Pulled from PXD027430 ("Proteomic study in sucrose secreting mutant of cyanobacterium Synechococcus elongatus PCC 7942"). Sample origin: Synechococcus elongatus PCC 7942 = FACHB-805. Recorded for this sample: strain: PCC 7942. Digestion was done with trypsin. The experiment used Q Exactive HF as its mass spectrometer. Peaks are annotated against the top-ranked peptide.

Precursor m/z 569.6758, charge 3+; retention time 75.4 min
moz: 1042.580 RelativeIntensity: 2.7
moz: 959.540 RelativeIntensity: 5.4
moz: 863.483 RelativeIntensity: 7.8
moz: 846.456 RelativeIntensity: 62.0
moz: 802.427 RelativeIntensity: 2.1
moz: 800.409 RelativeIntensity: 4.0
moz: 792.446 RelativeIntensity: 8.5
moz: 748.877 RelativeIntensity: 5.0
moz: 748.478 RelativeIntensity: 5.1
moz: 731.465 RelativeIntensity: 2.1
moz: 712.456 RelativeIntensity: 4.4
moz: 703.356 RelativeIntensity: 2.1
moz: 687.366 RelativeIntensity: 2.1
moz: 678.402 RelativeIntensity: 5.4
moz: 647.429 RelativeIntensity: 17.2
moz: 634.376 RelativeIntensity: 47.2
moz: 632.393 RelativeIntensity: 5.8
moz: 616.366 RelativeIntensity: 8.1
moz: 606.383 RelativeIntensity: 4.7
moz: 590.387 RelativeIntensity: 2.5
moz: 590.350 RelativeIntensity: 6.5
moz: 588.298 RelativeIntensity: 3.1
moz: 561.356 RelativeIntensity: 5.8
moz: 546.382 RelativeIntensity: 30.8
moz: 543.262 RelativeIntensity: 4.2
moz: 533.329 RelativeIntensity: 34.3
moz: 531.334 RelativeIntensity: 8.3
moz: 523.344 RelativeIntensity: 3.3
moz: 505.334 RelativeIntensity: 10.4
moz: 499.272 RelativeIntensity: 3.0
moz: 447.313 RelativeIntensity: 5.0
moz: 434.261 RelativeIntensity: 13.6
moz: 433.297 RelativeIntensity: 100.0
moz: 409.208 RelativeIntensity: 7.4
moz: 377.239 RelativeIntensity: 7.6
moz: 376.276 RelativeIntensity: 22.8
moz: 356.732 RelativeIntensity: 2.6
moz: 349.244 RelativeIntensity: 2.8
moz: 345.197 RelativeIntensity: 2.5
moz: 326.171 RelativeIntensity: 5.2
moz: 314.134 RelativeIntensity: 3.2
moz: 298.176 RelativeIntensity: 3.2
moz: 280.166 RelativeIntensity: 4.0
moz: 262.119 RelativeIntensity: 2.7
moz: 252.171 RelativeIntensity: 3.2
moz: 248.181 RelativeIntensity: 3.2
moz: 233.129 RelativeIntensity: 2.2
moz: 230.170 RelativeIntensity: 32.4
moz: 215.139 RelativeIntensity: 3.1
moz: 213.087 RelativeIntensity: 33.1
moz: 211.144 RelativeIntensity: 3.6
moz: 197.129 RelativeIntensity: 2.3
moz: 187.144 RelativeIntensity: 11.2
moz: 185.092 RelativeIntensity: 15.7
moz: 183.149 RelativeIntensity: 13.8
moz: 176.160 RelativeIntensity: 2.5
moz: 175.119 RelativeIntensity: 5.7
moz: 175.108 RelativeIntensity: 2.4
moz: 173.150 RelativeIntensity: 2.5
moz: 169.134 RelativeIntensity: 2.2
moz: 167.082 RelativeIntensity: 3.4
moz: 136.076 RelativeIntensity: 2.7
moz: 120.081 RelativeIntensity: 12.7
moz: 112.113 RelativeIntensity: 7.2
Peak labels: 376.276 y1, 433.297 y2, 546.382 y3, 647.429 y4, 748.478 y5, 377.239 b1, 434.261 b2, 533.329 b3, 634.376 b4, 846.456 b6, 959.540 b7, 616.366 b4-18, 1042.580 b8-18, 349.244 a1, 505.334 a3, 606.383 a4, 185.092 internal PD-28, 187.144 internal LT-28, 197.129 internal LT-18, 213.087 internal PD, 215.139 internal LT, 280.166 internal VTP-18, 298.176 internal VTP, 314.134 internal TPD, 326.171 internal PDL, 120.081 immonium F, 230.170 whole tag
Suggested sequence: [TMT6plex]-FGVTPDLTTLGK[TMT6plex] (prob. 99%)
Formula: C73[13C]8H133N15[15N]2O22
Precursor mass error: +2.1 ppm
Backbone bonds with an ion: 10 of 11
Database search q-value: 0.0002
Precursor neutral mass: 1706.006 Da
Probably mixed in: [TMT6plex]-STLFNALVANAK[TMT6plex]/3 at m/z 569.68, with 447.313 y2, 531.334 b3, 561.356 y3, 632.393 y4, 678.402 b4, 731.465 y5, 792.446 b5, 863.483 b6